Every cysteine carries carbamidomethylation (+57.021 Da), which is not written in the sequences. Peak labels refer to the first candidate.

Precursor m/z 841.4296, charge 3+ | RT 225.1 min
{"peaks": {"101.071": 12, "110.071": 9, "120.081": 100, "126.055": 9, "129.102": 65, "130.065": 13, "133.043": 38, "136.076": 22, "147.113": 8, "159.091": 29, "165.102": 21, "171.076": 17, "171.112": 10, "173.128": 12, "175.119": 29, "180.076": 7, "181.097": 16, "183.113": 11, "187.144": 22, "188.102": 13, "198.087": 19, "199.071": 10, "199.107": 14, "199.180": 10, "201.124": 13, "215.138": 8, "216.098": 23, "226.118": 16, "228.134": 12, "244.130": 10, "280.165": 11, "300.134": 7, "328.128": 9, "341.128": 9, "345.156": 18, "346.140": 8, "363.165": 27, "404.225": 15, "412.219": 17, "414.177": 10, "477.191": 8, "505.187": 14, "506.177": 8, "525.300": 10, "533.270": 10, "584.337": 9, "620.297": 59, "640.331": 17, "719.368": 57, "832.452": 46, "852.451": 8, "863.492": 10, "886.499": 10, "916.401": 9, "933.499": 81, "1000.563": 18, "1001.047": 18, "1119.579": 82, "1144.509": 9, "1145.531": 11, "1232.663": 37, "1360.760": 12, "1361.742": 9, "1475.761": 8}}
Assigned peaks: 175.119 = y1 +R, 404.225 = y3 +QT, 533.270 = y4 +E, 620.297 = y5 +S, 719.368 = y6 +V, 832.452 = y7 +L, 933.499 = y8 +T, 1119.579 = y9 +W, 1232.663 = y10 +L, 1360.760 = y11 +K, 216.098 = b2 +QS, 363.165 = b3 +F, 198.087 = b2-H2O, 199.071 = b2-NH3, 345.156 = b3-H2O, 346.140 = b3-NH3, 505.187 = b4-H2O, 916.401 = b8-H2O, 1144.509 = b10-H2O, 101.071 = a1, 188.102 = a2, 171.112 = internal-PT-CO, 173.128 = internal-TV-CO, 181.097 = internal-PT-H2O, 183.113 = internal-TV-H2O, 187.144 = internal-TL-CO, 199.107 = internal-PT, 201.124 = internal-TV, 215.138 = internal-TL, 228.134 = internal-NL, 244.130 = internal-DK, 412.219 = internal-PTVN, 525.300 = internal-PTVNL, 640.331 = internal-PTVNLD, 120.081 = immonium F, 133.043 = immonium C(cam), 159.091 = immonium W
Proposed peptide: QSFCPTVNLDKLWTLVSEQTR (very high, 99%)
Calculated mass: 2521.2635 Da
Mass error: +1.4 ppm
Share of listed intensity explained: 72%
Protein match: Large ribosomal subunit protein uL15 (RPL27A, P46776)
Protein positions: 67-87
Protein's organism: Homo sapiens

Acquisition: Taxon: Homo sapiens. Fragmentation mode: HCD.